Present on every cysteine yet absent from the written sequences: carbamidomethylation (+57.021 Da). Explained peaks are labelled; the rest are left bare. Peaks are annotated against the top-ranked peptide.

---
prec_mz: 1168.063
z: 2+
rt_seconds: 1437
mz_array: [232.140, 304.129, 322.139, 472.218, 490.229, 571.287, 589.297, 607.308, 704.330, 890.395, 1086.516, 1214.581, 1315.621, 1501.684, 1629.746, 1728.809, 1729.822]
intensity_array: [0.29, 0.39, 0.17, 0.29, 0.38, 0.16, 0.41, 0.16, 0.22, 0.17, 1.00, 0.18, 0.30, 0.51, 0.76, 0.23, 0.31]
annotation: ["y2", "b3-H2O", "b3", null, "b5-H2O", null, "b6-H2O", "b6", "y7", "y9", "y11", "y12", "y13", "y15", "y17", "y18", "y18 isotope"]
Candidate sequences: {"SSFVSVVGAGETQPVADNATGEGR": 0.85, "other": 0.15}
PTMs: none | Formula: C97H155N29O38 | Matched intensity: 93% | Backbone bonds with an ion: 10 of 23 | Stretches of unproven order: S1-F3, V4-V6, G8-A9, G10-E11, P14-V15, A16-D17, N18-E22, G23-R24

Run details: Sample details: material: biological traces on historical clothing; extract: SDS-PAGE single band, trypsin digest. The digestion used trypsin. Measured on Orbitrap Astral.